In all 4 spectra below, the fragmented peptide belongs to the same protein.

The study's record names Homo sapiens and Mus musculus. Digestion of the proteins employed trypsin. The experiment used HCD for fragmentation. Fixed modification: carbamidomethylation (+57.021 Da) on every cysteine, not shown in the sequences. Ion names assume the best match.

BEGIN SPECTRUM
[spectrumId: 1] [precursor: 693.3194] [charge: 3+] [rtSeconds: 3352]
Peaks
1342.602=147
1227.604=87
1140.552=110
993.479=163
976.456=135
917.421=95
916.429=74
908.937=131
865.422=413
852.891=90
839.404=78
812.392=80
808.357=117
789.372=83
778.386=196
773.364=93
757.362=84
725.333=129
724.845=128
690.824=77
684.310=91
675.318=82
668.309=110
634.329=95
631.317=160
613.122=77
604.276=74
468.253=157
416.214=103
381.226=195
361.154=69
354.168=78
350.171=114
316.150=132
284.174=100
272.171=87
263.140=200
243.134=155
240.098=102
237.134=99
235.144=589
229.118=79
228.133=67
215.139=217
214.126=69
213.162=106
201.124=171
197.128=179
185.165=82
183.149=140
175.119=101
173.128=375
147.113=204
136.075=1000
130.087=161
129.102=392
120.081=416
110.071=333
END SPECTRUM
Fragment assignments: {"147.113": "y1 +K", "284.174": "y2 +H", "381.226": "y3 +P", "468.253": "y4 +S", "631.317": "y5 +Y", "778.386": "y6 +F", "865.422": "y7 +S", "993.479": "y8 +Q", "1140.552": "y9 +F", "1342.602": "y11 +DS", "808.357": "y14 2+ +DSA", "263.140": "b2 +VY", "350.171": "b3 +S", "129.102": "y1-H2O", "130.087": "y1-NH3", "976.456": "y8-NH3", "235.144": "a2", "173.128": "int SL-CO", "201.124": "int SL", "229.118": "int LD", "316.150": "int SLD", "110.071": "imm H", "120.081": "imm F", "136.075": "imm Y"}
Best candidate: VYSLDSADSFQSFYSPHK
Chance of being right: 99%

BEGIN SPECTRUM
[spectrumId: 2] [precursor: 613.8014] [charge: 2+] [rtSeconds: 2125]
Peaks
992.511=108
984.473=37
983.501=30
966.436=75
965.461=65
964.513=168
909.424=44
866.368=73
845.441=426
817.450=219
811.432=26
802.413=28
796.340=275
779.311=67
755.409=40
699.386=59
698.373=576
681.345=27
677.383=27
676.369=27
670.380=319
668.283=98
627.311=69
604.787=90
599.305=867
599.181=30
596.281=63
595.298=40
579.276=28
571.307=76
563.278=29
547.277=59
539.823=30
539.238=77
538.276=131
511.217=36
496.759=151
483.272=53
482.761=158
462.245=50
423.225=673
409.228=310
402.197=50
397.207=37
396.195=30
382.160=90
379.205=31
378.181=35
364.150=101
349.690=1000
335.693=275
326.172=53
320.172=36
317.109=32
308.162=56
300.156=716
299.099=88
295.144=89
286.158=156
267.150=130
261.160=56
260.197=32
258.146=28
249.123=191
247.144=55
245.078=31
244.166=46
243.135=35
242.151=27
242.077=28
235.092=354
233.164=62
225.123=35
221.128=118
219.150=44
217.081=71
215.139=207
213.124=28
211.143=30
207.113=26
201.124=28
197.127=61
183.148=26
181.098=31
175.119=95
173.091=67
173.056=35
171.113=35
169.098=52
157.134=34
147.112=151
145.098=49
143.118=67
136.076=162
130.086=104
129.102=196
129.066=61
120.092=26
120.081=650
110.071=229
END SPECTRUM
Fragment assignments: {"235.092": "y2 +TD", "382.160": "y3 +F", "320.172": "b2 +YR", "462.245": "b4 +AA", "599.305": "b5 +H", "300.156": "b5 2+", "698.373": "b6 +V", "349.690": "b6 2+", "845.441": "b7 +F", "423.225": "b7 2+", "992.511": "b8 +F", "496.759": "b8 2+", "547.277": "b9 2+ +T", "217.081": "y2-H2O", "364.150": "y3-H2O", "511.217": "y4-H2O", "681.345": "b6-NH3", "538.276": "b9-H2O 2+", "571.307": "a5", "670.380": "a6", "817.450": "a7", "964.513": "a8", "219.150": "int VF-CO", "221.128": "int FT-CO", "247.144": "int VF", "249.123": "int FT", "267.150": "int FF-CO", "295.144": "int FF", "378.181": "int FFT-H2O", "396.195": "int FFT", "110.071": "imm H", "120.081": "imm F", "136.076": "imm Y"}
Best candidate: YRAAHVFFTD
Chance of being right: 99%

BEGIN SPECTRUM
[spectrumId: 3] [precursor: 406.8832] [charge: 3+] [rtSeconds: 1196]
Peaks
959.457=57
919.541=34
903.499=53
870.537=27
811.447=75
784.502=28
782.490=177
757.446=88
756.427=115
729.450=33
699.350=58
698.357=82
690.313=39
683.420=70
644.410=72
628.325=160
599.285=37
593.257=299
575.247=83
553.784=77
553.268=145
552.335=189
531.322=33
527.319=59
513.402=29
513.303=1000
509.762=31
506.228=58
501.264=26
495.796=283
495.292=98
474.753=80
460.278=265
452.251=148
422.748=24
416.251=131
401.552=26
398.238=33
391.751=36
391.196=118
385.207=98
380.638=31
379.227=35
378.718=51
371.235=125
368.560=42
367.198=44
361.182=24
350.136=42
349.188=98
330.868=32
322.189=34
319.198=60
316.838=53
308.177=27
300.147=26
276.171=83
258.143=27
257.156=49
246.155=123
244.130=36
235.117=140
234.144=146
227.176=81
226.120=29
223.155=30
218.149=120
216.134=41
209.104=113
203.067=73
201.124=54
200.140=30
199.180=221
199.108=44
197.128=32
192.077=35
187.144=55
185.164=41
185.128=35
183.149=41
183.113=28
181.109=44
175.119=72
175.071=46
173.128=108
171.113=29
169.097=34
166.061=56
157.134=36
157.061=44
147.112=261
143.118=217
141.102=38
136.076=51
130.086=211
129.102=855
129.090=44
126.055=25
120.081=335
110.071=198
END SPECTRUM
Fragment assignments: {"147.112": "y1 +K", "218.149": "y2 +A", "319.198": "y3 +T", "416.251": "y4 +P", "513.303": "y5 +P", "257.156": "y5 2+", "628.325": "y6 +D", "756.427": "y7 +K", "378.718": "y7 2+", "903.499": "y8 +F", "452.251": "y8 2+", "509.762": "y9 2+ +D", "201.124": "b2 +IS", "129.102": "y1-H2O", "130.086": "y1-NH3", "200.140": "y2-H2O", "398.238": "y4-H2O", "495.292": "y5-H2O", "183.113": "b2-H2O", "173.128": "a2", "350.136": "int SDF", "367.198": "int PPTA", "391.196": "int DFK", "506.228": "int DFKD", "120.081": "imm F"}
Best candidate: ISDFKDPPTAK
Chance of being right: 99%

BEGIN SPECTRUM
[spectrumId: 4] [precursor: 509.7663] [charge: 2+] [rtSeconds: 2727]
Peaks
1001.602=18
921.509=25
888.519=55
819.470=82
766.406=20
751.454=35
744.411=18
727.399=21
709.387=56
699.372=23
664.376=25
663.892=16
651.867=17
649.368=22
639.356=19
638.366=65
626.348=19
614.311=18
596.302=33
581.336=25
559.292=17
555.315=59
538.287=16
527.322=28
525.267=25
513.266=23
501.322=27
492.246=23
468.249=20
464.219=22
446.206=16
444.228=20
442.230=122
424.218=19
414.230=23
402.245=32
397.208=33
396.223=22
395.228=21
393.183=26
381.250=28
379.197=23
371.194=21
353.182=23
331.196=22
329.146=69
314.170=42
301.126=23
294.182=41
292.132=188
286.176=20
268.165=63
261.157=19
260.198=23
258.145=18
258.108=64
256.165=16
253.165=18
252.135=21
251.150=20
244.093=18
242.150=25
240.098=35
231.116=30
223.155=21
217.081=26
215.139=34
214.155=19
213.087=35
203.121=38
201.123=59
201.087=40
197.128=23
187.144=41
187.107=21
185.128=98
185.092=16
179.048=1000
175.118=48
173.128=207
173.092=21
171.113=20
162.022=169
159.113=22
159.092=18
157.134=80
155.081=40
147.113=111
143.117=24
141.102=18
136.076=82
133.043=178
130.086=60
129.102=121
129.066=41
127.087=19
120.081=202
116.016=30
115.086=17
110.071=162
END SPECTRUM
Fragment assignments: {"179.048": "y1 +C", "292.132": "y2 +L", "393.183": "y3 +T", "464.219": "y4 +A", "185.128": "b2 +LA", "314.170": "b3 +E", "442.230": "b4 +Q", "555.315": "b5 +I", "626.348": "b6 +A", "727.399": "b7 +T", "446.206": "y4-H2O", "559.292": "y5-H2O", "424.218": "b4-H2O", "538.287": "b5-NH3", "709.387": "b7-H2O", "157.134": "a2", "286.176": "a3", "527.322": "a5", "329.146": "int AEQ", "353.182": "int EQI-H2O", "371.194": "int EQI", "133.043": "imm C(cam)"}
Best candidate: LAEQIATLC
Chance of being right: 99%

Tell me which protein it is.
Syntaxin-binding protein 1 (STXBP1, P61764, Homo sapiens).

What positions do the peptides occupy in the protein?
ISDFKDPPTAK (88-98), YRAAHVFFTD (99-108), VYSLDSADSFQSFYSPHK (144-161), LAEQIATLC (172-180).

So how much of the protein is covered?
Residues covered: 48; residues in the protein: 594; coverage: 8%.